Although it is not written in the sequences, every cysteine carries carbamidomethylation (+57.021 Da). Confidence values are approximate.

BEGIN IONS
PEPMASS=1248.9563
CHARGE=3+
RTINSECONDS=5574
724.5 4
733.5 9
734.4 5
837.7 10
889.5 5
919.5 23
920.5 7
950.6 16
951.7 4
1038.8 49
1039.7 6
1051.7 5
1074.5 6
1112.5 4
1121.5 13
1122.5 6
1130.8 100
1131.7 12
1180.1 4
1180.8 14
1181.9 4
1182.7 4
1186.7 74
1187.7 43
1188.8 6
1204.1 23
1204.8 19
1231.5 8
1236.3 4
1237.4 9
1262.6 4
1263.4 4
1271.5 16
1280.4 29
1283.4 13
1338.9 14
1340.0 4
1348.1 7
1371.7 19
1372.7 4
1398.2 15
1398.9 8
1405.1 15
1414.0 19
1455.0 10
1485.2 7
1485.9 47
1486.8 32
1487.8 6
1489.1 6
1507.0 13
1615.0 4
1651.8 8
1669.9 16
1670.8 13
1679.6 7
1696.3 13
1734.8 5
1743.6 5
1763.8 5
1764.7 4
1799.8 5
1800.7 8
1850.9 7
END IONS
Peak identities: 733.5: y6, 919.5: y7 +W, 1186.7: y10 +PGI, 1371.7: y12 +NA, 1763.8: y16, 1850.9: y17 +S, 1038.8: y19++ +PQ, 1130.8: y21++ +PS, 1204.1: y22++ +F, 1283.4: y24++ +GT, 1398.2: y26++ +TE, 1455.0: y27++ +I, 724.5: b7, 837.7: b8 +I, 950.6: b9 +I, 1051.7: b10 +T, 1180.8: b11 +E, 1485.9: b14 +GTF, 1669.9: b16 +PS, 1280.4: b25++, 1414.0: b28++ +PGI, 1507.0: b29++ +W, 1615.0: b31++ +SE, 1679.6: b32++ +E, 1743.6: b33++ +Q, 1338.9: b13 or y25-H2O++, 734.4: y6 iso1, 920.5: y7 iso1, 951.7: b9 iso1, 1181.9: b11 iso1, 1372.7: y12 iso1, 1670.8: b16 iso1, 1764.7: y16 iso1
Candidate peptides:
#1 AQRPGTLIITEGTFPSPQSGGYDNAPGIWSEEQIK (confident)
PTMs: none; Monoisotopic mass: 3743.8431 Da; Precursor error: +1.1 ppm; Matched intensity: 67%; Cleavages seen: 17 of 34; Protein match: NADPH dehydrogenase 2 (OYE2, Q03558); Location: 62-96; Taxon: Saccharomyces cerevisiae; Observed mass: 3743.847 Da; Order not shown by the fragments: A1-L7, G12-T13, P15-S16, P17-Q18, G20-D23, N24-A25, P26-I28, S30-E31, I34-K35

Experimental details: The sample analysed here came from Saccharomyces cerevisiae. Sample conditions: material: daughter cells; treatment: alpha-factor synchronization; time: one cell cycle after G1 release; fraction: fraction 4. Proteins were proteolysed with trypsin. The measurements were made on LTQ Orbitrap. Fragment tolerance: 0.5 m/z.